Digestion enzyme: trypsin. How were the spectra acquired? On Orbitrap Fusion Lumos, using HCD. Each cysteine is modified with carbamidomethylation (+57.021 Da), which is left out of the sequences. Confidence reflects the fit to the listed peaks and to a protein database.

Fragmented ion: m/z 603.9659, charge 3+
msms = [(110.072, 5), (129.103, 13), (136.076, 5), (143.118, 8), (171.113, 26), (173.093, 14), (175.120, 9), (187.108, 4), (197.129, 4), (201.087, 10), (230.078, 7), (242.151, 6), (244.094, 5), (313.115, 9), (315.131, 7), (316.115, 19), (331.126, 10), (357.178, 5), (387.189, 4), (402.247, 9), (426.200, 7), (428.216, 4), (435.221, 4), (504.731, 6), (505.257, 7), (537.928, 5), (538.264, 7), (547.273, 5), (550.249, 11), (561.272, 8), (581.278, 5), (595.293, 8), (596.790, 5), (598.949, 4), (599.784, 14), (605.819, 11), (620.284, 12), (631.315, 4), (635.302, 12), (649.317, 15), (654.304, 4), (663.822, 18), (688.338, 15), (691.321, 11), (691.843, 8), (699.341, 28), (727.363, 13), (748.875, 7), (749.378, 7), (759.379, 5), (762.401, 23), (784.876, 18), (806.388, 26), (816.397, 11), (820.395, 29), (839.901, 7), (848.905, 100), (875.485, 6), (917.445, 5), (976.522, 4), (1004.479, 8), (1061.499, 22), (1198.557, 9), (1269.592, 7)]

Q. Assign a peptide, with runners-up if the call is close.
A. IGADAIAHGSTGAGNDQVR (confident)

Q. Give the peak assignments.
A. 110.072 -> H immonium | 143.118 -> a_2 | 171.113 -> b_2 | 175.120 -> y_1 | 230.078 -> internal ND | 242.151 -> b_3 | 244.094 -> internal DQ | 315.131 -> internal GADA | 357.178 -> b_4 | 402.247 -> y_3 | 428.216 -> b_5 | 599.784 -> y_12++ | 631.315 -> y_5 | 635.302 -> y_13++ | 688.338 -> y_6 | 691.843 -> y_14++ | 727.363 -> y_15++ | 759.379 -> y_7 | 784.876 -> y_16++ | 816.397 -> y_8 | 820.395 -> y_17++ | 839.901 -> y_18-H2O++ | 848.905 -> y_18++ | 917.445 -> y_9 | 1004.479 -> y_10 | 1061.499 -> y_11 | 1198.557 -> y_12 | 1269.592 -> y_13

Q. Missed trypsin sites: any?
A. Missed sites: 0.

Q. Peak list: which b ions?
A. b2, b3, b4 and b5.